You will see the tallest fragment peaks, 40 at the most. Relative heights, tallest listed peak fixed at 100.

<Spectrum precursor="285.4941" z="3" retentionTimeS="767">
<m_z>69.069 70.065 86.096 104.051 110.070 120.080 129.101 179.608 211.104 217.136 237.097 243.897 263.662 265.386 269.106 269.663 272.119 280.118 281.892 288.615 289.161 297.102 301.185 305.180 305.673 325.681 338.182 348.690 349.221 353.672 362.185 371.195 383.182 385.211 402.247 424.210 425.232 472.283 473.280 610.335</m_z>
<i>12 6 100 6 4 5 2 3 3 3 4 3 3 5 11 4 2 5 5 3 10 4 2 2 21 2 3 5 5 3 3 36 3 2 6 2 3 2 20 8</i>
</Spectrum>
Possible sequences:
- IMHAINR | 0.98
Error: +1.4 ppm
Backbone bonds with an ion: 5 of 6
Protein: Dipeptidyl peptidase 4 (DPP4, P27487)
Interpreted peaks:
- 86.096: imm(L/I)
- 104.051: imm(M)
- 110.070: imm(H)
- 217.136: a2
- 269.106: MH internal
- 289.161: y2
- 305.673: y5 2+
- 371.195: y6 2+
- 402.247: y3
- 473.280: y4
- 610.335: y5

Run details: Sampled organism(s): Homo sapiens. Enzyme used for proteolysis: trypsin. Acquisition details: instrument 6550 iFunnel Q-TOF LC/MS, fragmentation CID.